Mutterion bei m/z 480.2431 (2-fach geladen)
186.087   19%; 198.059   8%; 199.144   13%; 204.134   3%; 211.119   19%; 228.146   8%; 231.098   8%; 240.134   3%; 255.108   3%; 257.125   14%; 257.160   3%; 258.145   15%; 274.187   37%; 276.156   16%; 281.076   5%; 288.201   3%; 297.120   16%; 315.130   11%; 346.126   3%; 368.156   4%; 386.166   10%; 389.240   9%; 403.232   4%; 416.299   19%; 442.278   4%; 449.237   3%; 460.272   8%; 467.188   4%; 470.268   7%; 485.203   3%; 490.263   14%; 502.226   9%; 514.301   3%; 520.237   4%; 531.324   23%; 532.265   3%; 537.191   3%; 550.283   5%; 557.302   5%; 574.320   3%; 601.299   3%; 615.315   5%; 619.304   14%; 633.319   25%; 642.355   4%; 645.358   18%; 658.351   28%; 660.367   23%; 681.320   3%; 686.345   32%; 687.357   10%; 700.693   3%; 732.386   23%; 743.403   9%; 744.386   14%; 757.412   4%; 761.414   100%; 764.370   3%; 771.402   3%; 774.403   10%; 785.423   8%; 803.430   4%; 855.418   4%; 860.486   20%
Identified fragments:
- 276.156: y2+ +EK
- 389.240: y3+ +I
- 460.272: y4+ +A
- 574.320: y5+ +N
- 645.358: y6+ +A
- 774.403: y7+ +E
- 186.087: b2+ +NA
- 315.130: b3+ +E
- 386.166: b4+ +A
- 258.145: y2-H2O+
- 297.120: b3-H2O+
- 368.156: b4-H2O+
Potential peptides:
1. NAEANAIEK 99%
Chemical formula: C39H66N12O16
Share of listed intensity explained: 19%
Backbone bonds with an ion: 6 of 8
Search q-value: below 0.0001
Protein: Putative 60S ribosomal protein L17 (LMXM_24_0040, E9AWJ4)
Protein positions: 97-105
Protein's organism: Leishmania mexicana
Probable second peptide in the scan: ARLESEVR (2+), giving b2+ 228.146, y2+ 274.187, y3+ 403.232, y4+ 490.263, b5+ 557.302, y5+ 619.304, b6+ 686.345, y6+ 732.386

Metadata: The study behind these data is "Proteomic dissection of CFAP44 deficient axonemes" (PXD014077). The sample derives from Leishmania mexicana MHOM/GT/2001/U1103. Recorded for this sample: strain: MHOM/GT/2001/U1103 Cas9 T7; material: flagellar skeletons (axonemes) of promastigotes; genotype: parental (Cas9 T7); extract: detergent- and salt-insoluble flagellar skeleton fraction. The protease used was trypsin. Instrument: Q Exactive, HCD.